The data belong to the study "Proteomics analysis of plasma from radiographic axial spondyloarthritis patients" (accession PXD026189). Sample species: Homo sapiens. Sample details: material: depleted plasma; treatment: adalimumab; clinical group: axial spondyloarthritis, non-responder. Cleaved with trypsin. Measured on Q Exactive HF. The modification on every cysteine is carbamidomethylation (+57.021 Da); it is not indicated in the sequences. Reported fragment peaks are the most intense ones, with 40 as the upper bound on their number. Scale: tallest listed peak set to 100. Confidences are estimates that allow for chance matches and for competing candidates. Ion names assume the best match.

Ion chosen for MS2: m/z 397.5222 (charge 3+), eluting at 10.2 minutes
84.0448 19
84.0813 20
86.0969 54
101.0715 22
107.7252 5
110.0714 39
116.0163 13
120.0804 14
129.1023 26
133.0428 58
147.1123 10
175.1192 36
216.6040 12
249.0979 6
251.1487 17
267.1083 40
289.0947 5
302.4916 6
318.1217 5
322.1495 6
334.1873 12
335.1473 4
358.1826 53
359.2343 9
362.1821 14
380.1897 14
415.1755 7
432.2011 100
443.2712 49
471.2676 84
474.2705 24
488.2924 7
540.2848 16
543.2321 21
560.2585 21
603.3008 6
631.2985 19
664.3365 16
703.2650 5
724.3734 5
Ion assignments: 84.0448 imm(Q-NH3); 86.0969 imm(L/I); 101.0715 imm(Q); 133.0428 imm(C(cam)); 175.1192 y1+; 216.6040 y3++; 289.0947 internal-CQ; 318.1217 y2-NH3+; 335.1473 y2+; 358.1826 b4+; 415.1755 y3-NH3+; 432.2011 y3+; 443.2712 a5+; 471.2676 b5+; 543.2321 y4-NH3+; 560.2585 y4+; 603.3008 a6+; 631.2985 b6+; 703.2650 y5-NH3+
Proposed peptide: RSGGLCQPCR
Estimated confidence: 99%
Modifications: only the fixed ones; Theoretical neutral mass: 1189.5444 Da; Share of listed intensity explained: 65%; Bond coverage: 6 of 9; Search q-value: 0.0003; Taxon: Homo sapiens; Precursor neutral mass: 1189.545 Da